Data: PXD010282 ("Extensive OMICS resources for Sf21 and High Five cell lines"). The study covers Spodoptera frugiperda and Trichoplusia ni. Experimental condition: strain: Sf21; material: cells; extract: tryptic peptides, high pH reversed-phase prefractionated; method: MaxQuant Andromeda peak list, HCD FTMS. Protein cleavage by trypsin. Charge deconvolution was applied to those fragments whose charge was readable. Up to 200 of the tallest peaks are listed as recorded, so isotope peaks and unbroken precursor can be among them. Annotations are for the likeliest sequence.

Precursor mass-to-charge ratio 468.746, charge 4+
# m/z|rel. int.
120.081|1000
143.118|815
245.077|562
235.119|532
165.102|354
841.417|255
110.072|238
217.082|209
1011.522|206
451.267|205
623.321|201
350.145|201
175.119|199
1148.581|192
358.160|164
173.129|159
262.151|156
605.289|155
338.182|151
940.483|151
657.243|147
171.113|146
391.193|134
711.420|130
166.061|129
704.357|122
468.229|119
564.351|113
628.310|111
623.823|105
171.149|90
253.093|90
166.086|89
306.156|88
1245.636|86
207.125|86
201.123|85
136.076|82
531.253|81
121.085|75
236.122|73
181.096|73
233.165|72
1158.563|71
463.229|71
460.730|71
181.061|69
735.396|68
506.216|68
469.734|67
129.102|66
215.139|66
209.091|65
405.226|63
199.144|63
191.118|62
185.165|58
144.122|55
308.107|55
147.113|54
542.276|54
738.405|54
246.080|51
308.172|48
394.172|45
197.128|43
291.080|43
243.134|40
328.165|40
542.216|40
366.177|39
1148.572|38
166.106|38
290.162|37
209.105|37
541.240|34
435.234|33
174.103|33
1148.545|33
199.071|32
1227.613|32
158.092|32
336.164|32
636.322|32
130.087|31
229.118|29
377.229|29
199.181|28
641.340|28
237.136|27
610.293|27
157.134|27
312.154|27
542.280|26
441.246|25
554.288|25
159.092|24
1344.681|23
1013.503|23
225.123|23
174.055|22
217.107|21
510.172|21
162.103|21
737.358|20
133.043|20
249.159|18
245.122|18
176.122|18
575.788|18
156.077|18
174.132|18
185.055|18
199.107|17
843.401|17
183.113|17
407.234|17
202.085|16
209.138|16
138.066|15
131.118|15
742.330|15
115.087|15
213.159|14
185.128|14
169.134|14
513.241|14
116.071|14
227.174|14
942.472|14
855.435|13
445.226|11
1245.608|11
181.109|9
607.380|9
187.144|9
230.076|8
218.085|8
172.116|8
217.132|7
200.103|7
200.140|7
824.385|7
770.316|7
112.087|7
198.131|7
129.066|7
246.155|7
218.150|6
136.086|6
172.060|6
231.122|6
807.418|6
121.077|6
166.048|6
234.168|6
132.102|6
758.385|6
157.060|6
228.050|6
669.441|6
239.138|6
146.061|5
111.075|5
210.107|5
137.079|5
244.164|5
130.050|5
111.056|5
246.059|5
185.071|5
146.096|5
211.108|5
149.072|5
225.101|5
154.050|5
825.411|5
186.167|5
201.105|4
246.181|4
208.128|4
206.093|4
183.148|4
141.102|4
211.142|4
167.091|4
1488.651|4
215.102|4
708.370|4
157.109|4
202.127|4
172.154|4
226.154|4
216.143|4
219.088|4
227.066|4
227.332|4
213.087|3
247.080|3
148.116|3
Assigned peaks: none
Sequences that fit: no reliable match